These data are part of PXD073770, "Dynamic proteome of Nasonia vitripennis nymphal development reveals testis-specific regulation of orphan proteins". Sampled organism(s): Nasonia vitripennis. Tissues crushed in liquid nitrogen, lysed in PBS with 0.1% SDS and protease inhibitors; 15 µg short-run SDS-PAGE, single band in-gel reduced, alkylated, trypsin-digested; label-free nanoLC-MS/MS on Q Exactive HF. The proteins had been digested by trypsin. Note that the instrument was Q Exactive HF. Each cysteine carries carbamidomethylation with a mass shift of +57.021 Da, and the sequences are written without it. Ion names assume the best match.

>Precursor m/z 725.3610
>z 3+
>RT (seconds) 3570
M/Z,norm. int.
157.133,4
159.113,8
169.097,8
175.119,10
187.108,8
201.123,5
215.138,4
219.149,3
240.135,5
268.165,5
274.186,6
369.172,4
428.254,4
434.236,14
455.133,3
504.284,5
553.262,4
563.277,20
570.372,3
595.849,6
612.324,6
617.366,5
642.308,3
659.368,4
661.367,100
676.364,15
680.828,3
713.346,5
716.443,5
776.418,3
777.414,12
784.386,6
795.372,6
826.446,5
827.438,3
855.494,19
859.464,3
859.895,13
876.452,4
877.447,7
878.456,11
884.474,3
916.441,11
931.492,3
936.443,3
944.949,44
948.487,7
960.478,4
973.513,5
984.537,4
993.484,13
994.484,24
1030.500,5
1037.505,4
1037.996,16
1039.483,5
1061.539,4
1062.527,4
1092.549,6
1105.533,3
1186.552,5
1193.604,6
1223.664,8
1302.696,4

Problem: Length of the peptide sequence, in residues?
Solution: Number of residues: 19.

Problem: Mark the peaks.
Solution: 159.113 a2, 169.097 b2-H2O, 175.119 y1, 187.108 b2, 268.165 b3-H2O, 274.186 y2, 504.284 y4, 617.366 y5, 680.828 y11 2+, 716.443 y6, 795.372 y13 2+, 859.895 y14 2+, 916.441 y15 2+, 936.443 y16-NH3 2+, 944.949 y16 2+, 994.484 y17 2+, 1037.996 y18 2+, 1186.552 y10-H2O

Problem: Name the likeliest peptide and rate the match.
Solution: VSVGLENDREDEDVLTEVR
Reliability: 0.99